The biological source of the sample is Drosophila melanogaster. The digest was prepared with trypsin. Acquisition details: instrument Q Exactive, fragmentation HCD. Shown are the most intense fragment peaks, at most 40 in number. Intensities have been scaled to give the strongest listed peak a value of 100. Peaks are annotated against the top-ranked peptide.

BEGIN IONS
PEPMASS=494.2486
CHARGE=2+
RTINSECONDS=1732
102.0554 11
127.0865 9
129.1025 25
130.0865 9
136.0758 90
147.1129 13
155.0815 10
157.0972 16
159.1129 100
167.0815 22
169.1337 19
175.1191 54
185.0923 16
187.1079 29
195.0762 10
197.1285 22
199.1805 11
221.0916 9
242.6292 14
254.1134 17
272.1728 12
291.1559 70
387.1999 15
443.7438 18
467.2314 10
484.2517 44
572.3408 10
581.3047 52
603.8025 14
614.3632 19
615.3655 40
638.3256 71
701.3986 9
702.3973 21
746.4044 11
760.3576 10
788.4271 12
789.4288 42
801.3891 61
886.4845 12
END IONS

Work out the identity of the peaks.
127.0865 [internal GP-CO], 136.0758 [imm. Y], 155.0815 [internal GP], 159.1129 [a2], 175.1191 [y1], 187.1079 [b2], 221.0916 [internal YG], 242.6292 [y4²⁺], 291.1559 [y5²⁺], 387.1999 [y3], 484.2517 [y4], 581.3047 [y5], 638.3256 [y6], 801.3891 [y7]

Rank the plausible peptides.
SVYGPPPDR (confidence 99%)

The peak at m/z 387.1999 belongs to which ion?
Peak at m/z 387.1999, assigned y3: the last 3 residues (PDR), charge 1+.

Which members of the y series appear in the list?
y1, y3, y4, y5, y6 and y7.

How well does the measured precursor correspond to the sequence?
m/z calculated: 494.2483. Resulting error: +0.5 ppm.